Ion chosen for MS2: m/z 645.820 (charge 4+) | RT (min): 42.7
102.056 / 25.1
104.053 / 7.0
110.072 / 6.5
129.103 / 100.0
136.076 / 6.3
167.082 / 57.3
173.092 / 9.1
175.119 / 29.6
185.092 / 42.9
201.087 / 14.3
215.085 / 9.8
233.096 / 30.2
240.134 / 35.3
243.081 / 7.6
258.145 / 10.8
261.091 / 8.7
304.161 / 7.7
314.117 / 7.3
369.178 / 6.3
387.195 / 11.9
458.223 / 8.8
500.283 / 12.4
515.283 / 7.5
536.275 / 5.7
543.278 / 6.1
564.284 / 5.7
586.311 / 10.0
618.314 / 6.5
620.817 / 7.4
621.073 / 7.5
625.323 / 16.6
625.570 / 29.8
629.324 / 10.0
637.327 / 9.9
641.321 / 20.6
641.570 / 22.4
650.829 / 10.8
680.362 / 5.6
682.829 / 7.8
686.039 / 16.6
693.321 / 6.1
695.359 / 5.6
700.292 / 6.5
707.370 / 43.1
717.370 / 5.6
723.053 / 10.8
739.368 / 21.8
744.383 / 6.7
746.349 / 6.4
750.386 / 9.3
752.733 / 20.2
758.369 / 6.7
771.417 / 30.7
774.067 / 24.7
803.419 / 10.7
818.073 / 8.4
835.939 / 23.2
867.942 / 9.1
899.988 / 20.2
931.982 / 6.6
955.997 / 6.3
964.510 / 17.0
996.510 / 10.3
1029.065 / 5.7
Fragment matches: 175.12 y1 +R; 304.16 y2 +E; 564.28 y4 +LM[Oxidation]; 693.32 y5 +E; 618.31 y9++; 682.83 y10++ +E; 739.37 y11++ +I; 803.42 y12++ +K; 867.94 y13++ +E; 931.98 y14++ +K; 996.51 y15++ +E; 707.37 y16+++ +K; 750.39 y17+++ +E; 774.07 y18+++ +A; 261.09 b2 +EM; 500.28 y4-CH4SO; 629.32 y5-CH4SO; 758.37 y6-CH4SO; 586.31 y9-CH4SO++; 650.83 y10-CH4SO++; 771.42 y12-CH4SO++; 835.94 y13-CH4SO++; 899.99 y14-CH4SO++; 964.51 y15-CH4SO++; 243.08 b2-H2O; 314.12 b3-H2O; 700.29 b6-H2O; 543.28 b9-H2O++; 102.06 a1; 233.10 a2; 641.32 p-H2O++++; 641.57 p-NH3++++; 458.22 AEKE internal; 515.28 EKEK internal; 104.05 immonium M
Interpretation: EMAEKEKEKIEREKEELM[Oxidation]ER
Match confidence: almost certain, 99%
Other contenders: -
Chemical formula: C106H182N30O40S2 | Intensity explained: 51% | Backbone bonds with an ion: 14 of 19 | Protein: Moesin (MSN, P26038) | Measured neutral mass: 2579.251 Da

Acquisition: Source organism: Homo sapiens. Sample conditions: material: peripheral blood mononuclear cells; treatment: untreated control; extract: cytoplasmic proteins; method: LC-MS/MS, Q Exactive. The peptides come from proteins digested with trypsin. The technique used to fragment the peptides was HCD.